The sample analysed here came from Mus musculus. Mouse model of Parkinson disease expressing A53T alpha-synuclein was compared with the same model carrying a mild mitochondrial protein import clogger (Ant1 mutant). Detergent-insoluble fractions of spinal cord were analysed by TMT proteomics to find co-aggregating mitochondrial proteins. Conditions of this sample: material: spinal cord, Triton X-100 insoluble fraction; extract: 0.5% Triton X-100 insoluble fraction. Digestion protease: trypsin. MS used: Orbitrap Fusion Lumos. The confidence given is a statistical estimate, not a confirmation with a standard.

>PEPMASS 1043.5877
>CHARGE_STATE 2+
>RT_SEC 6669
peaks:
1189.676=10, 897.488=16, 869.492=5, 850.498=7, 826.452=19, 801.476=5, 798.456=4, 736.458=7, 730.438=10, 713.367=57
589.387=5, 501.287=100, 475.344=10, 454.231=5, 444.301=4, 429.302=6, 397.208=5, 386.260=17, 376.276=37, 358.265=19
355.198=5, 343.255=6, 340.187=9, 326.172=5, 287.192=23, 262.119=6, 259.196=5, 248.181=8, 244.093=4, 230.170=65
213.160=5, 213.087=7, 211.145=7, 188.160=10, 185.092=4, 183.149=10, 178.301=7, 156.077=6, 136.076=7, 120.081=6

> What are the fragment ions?
376.28 (y1); 475.34 (y2); 589.39 (y3); 736.46 (y4); 850.50 (y5); 1189.68 (y8); 287.19 (b1); 386.26 (b2); 501.29 (b3); 713.37 (b5); 826.45 (b6); 897.49 (b7); 259.20 (a1); 358.27 (a2); 798.46 (a6); 869.49 (a7); 183.15 (internal-PL-CO); 185.09 (internal-DP-CO); 211.15 (internal-PL); 213.09 (internal-DP); 244.09 (internal-EN); 262.12 (internal-NF); 326.17 (internal-PDL); 340.19 (internal-PLE); 397.21 (internal-PDLA); 454.23 (internal-PLEN); 120.08 (imm. F); 230.17 (intact tag)

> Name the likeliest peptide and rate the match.
[+229.1629]-GVDPDLAPLENFNVK[+229.1629]
Confidence in the match: confident
Alternatives: nothing close